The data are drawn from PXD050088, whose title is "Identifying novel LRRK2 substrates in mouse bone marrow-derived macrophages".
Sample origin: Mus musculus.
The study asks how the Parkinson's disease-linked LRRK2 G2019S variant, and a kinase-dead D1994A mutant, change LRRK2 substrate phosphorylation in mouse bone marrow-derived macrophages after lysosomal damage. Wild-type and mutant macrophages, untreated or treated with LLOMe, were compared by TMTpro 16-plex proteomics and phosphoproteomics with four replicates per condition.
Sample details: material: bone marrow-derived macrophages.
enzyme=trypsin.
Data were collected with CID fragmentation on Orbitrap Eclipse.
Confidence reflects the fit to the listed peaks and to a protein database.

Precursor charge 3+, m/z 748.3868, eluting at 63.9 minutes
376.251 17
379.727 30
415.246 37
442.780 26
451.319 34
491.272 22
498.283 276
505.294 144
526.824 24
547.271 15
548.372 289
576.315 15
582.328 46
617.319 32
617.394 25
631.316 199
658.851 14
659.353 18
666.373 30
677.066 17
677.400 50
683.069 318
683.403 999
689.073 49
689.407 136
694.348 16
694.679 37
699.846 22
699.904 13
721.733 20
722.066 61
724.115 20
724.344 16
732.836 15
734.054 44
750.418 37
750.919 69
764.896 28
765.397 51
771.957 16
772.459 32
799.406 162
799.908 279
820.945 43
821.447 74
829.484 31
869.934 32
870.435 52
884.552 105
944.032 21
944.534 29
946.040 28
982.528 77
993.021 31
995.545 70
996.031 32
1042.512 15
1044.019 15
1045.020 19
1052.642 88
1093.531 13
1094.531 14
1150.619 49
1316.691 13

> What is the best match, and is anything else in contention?
(+304.21)-AEPRAPS(+79.97)PAPAVS(+79.97)PK(+304.21) (confidence 99%)

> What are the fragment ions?
376.251 → b1
379.727 → b4^2
415.246 → b5^2
442.780 → y6-98^2
451.319 → y1
498.283 → b7-98^2
505.294 → b2
526.824 → y8-98^2
547.271 → b7^2
548.372 → y2
582.328 → b9-98^2
617.394 → y3-98
631.316 → b9^2
658.851 → y10-98^2
659.353 → y10-98^2 M+1
666.373 → b11-98^2
764.896 → b12^2
765.397 → b12^2 M+1
799.406 → b13-98^2
799.908 → b13-98^2 M+1
820.945 → y13-98^2
821.447 → y13-98^2 M+1
829.484 → b5
869.934 → y13^2
870.435 → y13^2 M+1
884.552 → y6-98
982.528 → y6
1052.642 → y8-98
1093.531 → b7
1094.531 → b7 M+1
1150.619 → y8
1316.691 → y10-98

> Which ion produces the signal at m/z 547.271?
The peak at m/z 547.271 is b7^2: the first 7 residues (AEPRAPS), charge 2+.

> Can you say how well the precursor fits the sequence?
-1.1 ppm, based on a calculated m/z of 748.3876.